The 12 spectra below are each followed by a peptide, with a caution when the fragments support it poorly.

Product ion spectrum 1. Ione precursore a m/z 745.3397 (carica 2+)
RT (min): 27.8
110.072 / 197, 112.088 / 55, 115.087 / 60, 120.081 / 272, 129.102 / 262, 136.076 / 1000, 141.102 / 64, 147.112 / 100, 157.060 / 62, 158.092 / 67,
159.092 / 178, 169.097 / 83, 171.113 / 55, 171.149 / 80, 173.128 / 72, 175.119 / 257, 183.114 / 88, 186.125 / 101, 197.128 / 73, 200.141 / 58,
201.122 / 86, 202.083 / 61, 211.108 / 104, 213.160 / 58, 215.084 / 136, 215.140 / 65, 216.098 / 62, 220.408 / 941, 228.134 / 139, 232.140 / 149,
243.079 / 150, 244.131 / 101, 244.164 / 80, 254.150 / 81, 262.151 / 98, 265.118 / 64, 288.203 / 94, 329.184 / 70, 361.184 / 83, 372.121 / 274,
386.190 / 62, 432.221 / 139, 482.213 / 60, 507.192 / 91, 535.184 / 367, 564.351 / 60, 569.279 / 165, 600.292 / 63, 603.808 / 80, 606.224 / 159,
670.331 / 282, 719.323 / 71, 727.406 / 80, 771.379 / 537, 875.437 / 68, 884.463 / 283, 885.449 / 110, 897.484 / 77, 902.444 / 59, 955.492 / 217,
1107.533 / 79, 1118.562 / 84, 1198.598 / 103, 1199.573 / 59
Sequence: C(pyrocam)VEYALTTHAEGR
P(correct): 75%
Annotation: 110.07 -> imm. H; 112.09 -> imm. R-NH3; 136.08 -> imm. Y; 158.09 -> y1-NH3; 175.12 -> y1; 197.13 -> int LT-H2O; 215.08 -> a2; 215.14 -> int LT; 232.14 -> y2; 243.08 -> b2; 361.18 -> y3; 372.12 -> b3; 386.19 -> y7++; 432.22 -> y4; 507.19 -> a4; 535.18 -> b4; 569.28 -> y5; 606.22 -> b5; 670.33 -> y6; 771.38 -> y7; 884.46 -> y8; 955.49 -> y9; 1118.56 -> y10

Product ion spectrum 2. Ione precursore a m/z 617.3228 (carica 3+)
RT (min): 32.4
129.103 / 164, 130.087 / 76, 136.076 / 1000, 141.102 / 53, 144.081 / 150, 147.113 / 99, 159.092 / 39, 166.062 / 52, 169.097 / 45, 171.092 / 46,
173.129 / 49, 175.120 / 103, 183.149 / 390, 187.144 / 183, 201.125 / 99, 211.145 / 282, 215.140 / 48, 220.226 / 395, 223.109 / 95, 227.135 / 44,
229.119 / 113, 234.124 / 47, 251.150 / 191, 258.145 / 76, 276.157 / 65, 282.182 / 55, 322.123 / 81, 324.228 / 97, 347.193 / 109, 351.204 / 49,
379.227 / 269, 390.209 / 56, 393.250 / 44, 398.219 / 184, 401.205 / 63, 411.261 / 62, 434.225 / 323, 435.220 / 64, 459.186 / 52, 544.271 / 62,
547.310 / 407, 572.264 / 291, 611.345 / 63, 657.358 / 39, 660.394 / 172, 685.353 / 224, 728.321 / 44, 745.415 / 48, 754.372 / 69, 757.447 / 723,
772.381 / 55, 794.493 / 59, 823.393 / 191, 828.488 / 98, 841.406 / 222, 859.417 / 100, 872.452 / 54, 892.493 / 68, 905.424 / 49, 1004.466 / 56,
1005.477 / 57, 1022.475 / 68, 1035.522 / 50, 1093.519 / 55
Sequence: unidentified

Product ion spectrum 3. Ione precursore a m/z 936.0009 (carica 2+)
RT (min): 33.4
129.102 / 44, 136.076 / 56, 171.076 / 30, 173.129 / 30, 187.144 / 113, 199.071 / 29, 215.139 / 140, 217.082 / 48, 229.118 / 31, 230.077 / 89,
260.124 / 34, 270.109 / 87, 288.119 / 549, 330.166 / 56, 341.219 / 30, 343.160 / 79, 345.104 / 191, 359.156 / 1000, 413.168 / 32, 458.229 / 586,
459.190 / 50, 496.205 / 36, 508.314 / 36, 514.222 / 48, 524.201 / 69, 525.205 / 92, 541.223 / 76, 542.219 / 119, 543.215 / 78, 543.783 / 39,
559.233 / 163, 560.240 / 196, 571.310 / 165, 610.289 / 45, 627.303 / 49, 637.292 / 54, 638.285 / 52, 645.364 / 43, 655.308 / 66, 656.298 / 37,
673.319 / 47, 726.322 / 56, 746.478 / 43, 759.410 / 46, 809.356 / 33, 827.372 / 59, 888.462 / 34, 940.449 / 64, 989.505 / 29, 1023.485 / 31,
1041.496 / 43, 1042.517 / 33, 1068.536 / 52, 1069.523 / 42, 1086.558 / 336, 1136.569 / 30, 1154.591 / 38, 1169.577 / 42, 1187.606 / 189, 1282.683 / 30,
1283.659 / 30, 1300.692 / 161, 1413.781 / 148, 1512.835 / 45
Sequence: (fo)-STAAVILTPTENHFTLK
P(correct): 85%
Annotation: 129.10 -> y1-H2O; 187.14 -> int LT-CO; 199.07 -> b2-H2O; 215.14 -> int LT; 217.08 -> b2; 260.12 -> a3; 270.11 -> b3-H2O; 288.12 -> b3; 359.16 -> b4; 458.23 -> b5; 508.31 -> y4; 543.78 -> y9++; 571.31 -> b6; 726.32 -> int PTENHF; 759.41 -> y6; 888.46 -> y7; 989.51 -> y8; 1069.52 -> y9-NH3; 1086.56 -> y9; 1187.61 -> y10; 1282.68 -> y11-H2O; 1283.66 -> y11-NH3; 1300.69 -> y11; 1413.78 -> y12; 1512.84 -> y13

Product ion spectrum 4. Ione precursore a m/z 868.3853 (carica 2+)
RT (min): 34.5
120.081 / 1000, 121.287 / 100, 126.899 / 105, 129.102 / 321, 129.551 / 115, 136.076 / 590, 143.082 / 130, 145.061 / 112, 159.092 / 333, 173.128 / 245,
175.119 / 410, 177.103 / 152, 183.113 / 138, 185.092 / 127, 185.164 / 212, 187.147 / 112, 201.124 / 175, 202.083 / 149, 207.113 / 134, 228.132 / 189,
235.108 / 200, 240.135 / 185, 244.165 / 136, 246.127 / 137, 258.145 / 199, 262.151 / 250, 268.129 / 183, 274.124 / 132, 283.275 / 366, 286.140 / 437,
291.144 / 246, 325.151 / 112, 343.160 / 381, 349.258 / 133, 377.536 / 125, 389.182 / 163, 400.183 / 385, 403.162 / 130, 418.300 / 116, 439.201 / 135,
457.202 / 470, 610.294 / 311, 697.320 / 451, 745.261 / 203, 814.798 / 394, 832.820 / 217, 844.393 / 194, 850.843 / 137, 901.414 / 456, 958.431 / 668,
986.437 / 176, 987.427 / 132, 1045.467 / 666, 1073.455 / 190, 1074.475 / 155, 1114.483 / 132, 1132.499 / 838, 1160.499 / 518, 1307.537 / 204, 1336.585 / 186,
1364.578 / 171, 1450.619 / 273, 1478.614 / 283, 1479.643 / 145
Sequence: (fo)-GSLGGGFSSGGFSGGSFSR
P(correct): 80%
Competing matches: GS(fo)LGGGFSSGGFSGGSFSR (prob. 5%)
These differ only in where the modification sits.
Annotation under the best match: 120.08 -> imm. F; 145.06 -> a2; 173.13 -> int SL-CO; 175.12 -> y1; 183.11 -> int SL-H2O; 201.12 -> int SL; 202.08 -> int SGG; 207.11 -> int FS-CO; 228.13 -> int LGG; 235.11 -> int FS; 258.15 -> a3; 262.15 -> y2; 268.13 -> b3-H2O; 286.14 -> b3; 325.15 -> b4-H2O; 343.16 -> b4; 400.18 -> b5; 457.20 -> b6; 610.29 -> y6; 697.32 -> y7; 844.39 -> y8; 901.41 -> y9; 958.43 -> y10; 1045.47 -> y11; 1114.48 -> y12-H2O; 1132.50 -> y12; 1336.59 -> y14; 1450.62 -> y16

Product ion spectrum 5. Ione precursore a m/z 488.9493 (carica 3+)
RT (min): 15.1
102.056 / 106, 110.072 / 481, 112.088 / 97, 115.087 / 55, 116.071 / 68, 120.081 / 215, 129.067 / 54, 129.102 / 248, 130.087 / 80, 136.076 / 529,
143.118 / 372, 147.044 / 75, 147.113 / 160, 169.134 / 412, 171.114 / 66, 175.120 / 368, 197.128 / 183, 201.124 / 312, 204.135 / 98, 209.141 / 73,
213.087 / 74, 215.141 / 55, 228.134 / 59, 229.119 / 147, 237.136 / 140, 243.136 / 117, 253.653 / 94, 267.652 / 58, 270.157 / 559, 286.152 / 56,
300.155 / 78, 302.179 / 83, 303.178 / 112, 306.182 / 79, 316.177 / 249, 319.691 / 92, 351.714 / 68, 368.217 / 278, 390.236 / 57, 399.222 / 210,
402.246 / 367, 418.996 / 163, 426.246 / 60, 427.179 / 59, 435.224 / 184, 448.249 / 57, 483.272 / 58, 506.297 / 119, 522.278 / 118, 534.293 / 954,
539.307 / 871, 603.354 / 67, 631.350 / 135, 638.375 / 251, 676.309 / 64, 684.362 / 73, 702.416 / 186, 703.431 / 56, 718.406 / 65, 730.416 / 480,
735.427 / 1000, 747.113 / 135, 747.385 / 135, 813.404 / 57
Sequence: YK(me)EVPVPVHVQR
P(correct): 80%
Competing matches: YKE(me)VPVPVHVQR (prob. 5%)
These differ only in where the modification sits.
Annotation under the best match: 102.06 -> imm. E; 110.07 -> imm. H; 112.09 -> imm. R-NH3; 136.08 -> imm. Y; 169.13 -> int VP-CO; 175.12 -> y1; 197.13 -> int VP; 201.12 -> int EV-CO; 209.14 -> int VH-CO; 228.13 -> int VQ; 229.12 -> int EV; 237.14 -> int VH; 267.65 -> b4++; 270.16 -> y4++; 286.15 -> y2-NH3; 303.18 -> y2; 306.18 -> b2; 316.18 -> b5++; 319.69 -> y5++; 368.22 -> y6++; 402.25 -> y3; 435.22 -> b3; 483.27 -> p-NH3+++; 506.30 -> a4; 522.28 -> y4-NH3; 534.29 -> b4; 539.31 -> y4; 603.35 -> a5; 631.35 -> b5; 638.38 -> y5; 702.42 -> a6; 718.41 -> y6-NH3; 730.42 -> b6; 735.43 -> y6

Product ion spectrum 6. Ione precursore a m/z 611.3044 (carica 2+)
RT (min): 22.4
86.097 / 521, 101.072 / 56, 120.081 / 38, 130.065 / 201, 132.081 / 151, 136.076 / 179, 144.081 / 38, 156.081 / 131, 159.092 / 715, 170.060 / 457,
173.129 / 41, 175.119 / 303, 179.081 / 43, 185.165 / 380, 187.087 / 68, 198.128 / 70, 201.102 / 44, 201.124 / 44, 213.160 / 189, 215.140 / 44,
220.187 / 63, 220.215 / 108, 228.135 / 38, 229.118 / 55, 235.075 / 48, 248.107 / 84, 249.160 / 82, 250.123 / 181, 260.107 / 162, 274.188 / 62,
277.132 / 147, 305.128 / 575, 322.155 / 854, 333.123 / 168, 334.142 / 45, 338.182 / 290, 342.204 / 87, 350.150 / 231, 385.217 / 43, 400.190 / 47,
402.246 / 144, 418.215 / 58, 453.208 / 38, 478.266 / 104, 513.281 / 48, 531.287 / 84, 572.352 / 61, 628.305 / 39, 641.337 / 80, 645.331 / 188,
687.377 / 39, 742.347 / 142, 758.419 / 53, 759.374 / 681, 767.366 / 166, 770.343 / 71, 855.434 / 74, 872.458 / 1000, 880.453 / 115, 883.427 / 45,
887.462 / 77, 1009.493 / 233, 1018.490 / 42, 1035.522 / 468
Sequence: WYINNEQVR
P(correct): 99%
Annotation: 86.10 -> imm. L/I; 101.07 -> imm. Q; 136.08 -> imm. Y; 159.09 -> imm. W; 175.12 -> y1; 228.14 -> int IN; 274.19 -> y2; 322.16 -> a2; 350.15 -> b2; 385.22 -> y3-NH3; 402.25 -> y3; 513.28 -> y4-H2O; 531.29 -> y4; 628.31 -> y5-NH3; 645.33 -> y5; 742.35 -> y6-NH3; 759.37 -> y6; 855.43 -> y7-NH3; 872.46 -> y7; 1018.49 -> y8-NH3; 1035.52 -> y8

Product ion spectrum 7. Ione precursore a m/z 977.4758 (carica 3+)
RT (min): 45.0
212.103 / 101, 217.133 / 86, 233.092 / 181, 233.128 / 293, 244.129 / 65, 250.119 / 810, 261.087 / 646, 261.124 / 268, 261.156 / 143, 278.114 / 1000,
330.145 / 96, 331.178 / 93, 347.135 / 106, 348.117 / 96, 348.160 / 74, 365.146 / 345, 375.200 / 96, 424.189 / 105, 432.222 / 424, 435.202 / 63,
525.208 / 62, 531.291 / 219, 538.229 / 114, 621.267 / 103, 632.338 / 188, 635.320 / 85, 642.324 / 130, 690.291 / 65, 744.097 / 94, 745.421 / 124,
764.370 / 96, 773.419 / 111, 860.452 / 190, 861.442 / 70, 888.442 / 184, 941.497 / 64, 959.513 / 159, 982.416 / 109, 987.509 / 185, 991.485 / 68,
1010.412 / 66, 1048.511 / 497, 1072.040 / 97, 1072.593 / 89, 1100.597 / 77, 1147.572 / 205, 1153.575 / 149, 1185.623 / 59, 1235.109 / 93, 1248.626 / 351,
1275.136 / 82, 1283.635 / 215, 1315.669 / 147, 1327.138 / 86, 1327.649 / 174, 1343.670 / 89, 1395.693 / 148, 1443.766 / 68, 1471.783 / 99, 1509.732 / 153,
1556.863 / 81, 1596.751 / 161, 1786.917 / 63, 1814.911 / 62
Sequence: NYSPYYNT(fo)IDDLKDQIVDLTVGNNK
P(correct): 80%
Annotation: 233.13 -> int PY-CO; 244.13 -> y2-NH3; 250.12 -> a2; 261.09 -> b2-NH3; 261.12 -> int PY; 261.16 -> y2; 278.11 -> b2; 347.14 -> b3-H2O; 348.12 -> b3-NH3; 365.15 -> b3; 375.20 -> y3; 424.19 -> int PYY; 432.22 -> y4; 531.29 -> y5; 538.23 -> int PYYN; 632.34 -> y6; 745.42 -> y7; 860.45 -> y8; 941.50 -> y9-H2O; 959.51 -> y9; 1072.04 -> y19++; 1072.59 -> y10; 1153.58 -> y20++; 1235.11 -> y21++; 1275.14 -> y22-NH3++; 1283.64 -> y22++; 1315.67 -> y12; 1327.14 -> y23++; 1327.65 -> y23++ isotope; 1443.77 -> y13; 1556.86 -> y14; 1786.92 -> y16

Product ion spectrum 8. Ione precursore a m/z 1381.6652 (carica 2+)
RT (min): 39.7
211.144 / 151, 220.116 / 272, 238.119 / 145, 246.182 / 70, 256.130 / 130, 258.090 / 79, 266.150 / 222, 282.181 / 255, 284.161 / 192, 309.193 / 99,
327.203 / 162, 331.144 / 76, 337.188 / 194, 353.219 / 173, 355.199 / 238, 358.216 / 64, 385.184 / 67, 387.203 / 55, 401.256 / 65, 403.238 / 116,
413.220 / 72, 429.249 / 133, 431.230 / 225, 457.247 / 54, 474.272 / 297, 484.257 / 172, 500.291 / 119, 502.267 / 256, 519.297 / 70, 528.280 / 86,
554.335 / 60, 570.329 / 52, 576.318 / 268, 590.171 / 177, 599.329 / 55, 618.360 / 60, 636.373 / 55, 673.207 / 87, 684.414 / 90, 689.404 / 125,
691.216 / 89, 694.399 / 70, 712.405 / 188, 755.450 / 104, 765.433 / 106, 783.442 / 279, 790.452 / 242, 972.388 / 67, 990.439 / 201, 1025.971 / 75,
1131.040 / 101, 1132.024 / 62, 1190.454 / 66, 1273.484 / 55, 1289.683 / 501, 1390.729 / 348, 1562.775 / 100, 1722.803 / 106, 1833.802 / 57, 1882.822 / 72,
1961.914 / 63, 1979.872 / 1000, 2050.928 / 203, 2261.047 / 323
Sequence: APSVFPLAPC(cam)C(cam)GDTPSS(fo)TVTLGC(cam)LVK
P(correct): 30%
Competing matches: APSVFPLAPC(cam)C(cam)GDTPS(fo)STVTLGC(cam)LVK (prob. 30%); APSVFPLAPC(cam)C(cam)GDTPSST(fo)VTLGC(cam)LVK (prob. 30%)
These differ only in where the modification sits.
Annotation under the best match: 211.14 -> int PL; 238.12 -> b3-H2O; 246.18 -> y2; 256.13 -> b3; 258.09 -> int PC(cam); 266.15 -> int PSV-H2O; 282.18 -> int PLA; 284.16 -> int PSV; 327.20 -> a4; 331.14 -> int LGC(cam); 337.19 -> b4-H2O; 355.20 -> b4; 358.22 -> int FPL; 429.25 -> int FPLA; 431.23 -> int PSVF; 474.27 -> a5; 484.26 -> b5-H2O; 502.27 -> b5; 519.30 -> y4; 528.28 -> int PSVFP; 576.32 -> y5; 590.17 -> int PC(cam)C(cam)GD; 684.41 -> a7; 689.40 -> y6; 691.22 -> int PC(cam)C(cam)GDT; 694.40 -> b7-H2O; 712.41 -> b7; 755.45 -> a8; 765.43 -> b8-H2O; 783.44 -> b8; 790.45 -> y7; 1025.97 -> y19++; 1131.04 -> y21++; 1289.68 -> y12; 1390.73 -> y13; 1562.78 -> y15; 1722.80 -> y16; 1882.82 -> y17; 2050.93 -> y19; 2261.05 -> y21

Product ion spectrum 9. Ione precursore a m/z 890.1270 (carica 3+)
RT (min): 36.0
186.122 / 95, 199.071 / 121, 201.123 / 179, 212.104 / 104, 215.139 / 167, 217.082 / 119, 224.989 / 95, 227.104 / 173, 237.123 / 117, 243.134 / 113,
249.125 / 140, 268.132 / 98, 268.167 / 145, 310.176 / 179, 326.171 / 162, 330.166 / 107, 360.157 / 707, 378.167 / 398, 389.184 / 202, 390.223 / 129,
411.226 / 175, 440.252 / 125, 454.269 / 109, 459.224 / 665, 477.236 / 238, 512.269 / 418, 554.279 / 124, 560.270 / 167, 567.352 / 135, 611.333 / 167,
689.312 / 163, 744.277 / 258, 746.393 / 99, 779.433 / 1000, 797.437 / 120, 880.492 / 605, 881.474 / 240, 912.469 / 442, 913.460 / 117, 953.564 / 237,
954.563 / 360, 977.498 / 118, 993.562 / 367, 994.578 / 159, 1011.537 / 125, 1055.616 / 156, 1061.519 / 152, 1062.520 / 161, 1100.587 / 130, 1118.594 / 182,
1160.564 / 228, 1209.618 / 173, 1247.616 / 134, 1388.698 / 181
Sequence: TFT(fo)VTEKPEVIDASELTPAVTTYK
P(correct): 50%
Competing matches: (fo)-TFTVTEKPEVIDASELTPAVTTYK (prob. 35%)
These differ only in where the modification sits.
Annotation under the best match: 199.07 -> int SE-H2O; 201.12 -> int VT; 215.14 -> int LT; 217.08 -> int SE; 227.10 -> int PE; 243.13 -> int EL; 249.13 -> b2; 268.17 -> int PAV; 310.18 -> y2; 326.17 -> int PEV; 330.17 -> int T(fo)VT; 360.16 -> b3-H2O; 378.17 -> b3; 390.22 -> y7++; 411.23 -> y3; 454.27 -> int KPEV; 459.22 -> b4-H2O; 477.24 -> b4; 512.27 -> y4; 560.27 -> b5-H2O; 611.33 -> y5; 689.31 -> b6-H2O; 746.39 -> y14-NH3++; 779.43 -> y7; 880.49 -> y8; 993.56 -> y9; 1061.52 -> b9; 1062.52 -> b9 isotope; 1209.62 -> y11; 1388.70 -> b12

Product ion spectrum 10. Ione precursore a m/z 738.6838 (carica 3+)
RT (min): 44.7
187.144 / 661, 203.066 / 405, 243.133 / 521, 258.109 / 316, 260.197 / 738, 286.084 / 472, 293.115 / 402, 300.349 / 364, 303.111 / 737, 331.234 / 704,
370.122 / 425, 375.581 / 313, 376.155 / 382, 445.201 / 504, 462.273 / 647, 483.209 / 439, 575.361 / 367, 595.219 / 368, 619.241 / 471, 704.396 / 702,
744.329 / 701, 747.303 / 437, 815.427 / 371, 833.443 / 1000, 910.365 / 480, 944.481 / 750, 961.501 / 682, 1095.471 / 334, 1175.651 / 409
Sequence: not identified

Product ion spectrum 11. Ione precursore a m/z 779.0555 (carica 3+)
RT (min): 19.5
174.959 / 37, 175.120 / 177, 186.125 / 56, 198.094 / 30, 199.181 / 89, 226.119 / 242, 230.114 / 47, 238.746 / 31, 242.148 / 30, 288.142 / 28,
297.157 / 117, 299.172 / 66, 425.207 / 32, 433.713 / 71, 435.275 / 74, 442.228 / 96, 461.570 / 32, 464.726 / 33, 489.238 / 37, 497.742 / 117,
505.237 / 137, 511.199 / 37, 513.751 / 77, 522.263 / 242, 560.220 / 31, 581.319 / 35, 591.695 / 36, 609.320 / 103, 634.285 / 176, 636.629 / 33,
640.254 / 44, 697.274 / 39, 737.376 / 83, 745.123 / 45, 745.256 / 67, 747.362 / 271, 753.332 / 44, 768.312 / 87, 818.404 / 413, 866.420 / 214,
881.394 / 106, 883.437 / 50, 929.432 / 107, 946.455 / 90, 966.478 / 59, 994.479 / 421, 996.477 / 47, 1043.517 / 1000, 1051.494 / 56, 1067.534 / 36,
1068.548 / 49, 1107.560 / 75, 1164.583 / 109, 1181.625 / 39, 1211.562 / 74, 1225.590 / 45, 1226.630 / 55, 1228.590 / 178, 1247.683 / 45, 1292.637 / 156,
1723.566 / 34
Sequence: no confident match

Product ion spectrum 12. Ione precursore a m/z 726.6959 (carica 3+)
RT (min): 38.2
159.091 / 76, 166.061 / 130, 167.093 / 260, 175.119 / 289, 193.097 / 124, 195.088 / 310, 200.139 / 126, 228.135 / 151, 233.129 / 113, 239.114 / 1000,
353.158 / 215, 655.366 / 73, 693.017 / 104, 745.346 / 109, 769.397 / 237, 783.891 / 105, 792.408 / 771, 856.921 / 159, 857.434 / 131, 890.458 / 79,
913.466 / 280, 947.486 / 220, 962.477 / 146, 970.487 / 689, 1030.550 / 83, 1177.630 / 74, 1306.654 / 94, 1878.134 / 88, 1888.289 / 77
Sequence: THNLEPYFES(fo)FINNLRR
P(correct): 35%
Annotation: 175.12 -> y1; 200.14 -> int NL-CO; 228.14 -> int NL; 239.11 -> b2; 353.16 -> b3; 655.37 -> y5-NH3; 693.02 -> y16+++; 783.89 -> y12-NH3++; 792.41 -> y12++; 856.92 -> y13++; 913.47 -> y14++; 970.49 -> y15++; 1030.55 -> y8-NH3; 1306.65 -> y10-NH3

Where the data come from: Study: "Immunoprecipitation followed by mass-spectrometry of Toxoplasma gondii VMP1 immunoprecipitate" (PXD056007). The origin of the sample is Toxoplasma gondii RH. The sample: strain: RH TIR1; material: tachyzoites grown in human foreskin fibroblasts; genotype: VMP1 auxin-inducible degron, HA-tagged; treatment: no auxin (IAA); time: 48 h post-infection; extract: anti-HA immunoprecipitate. Proteins were proteolysed with trypsin. Instrument: Q Exactive HF, HCD.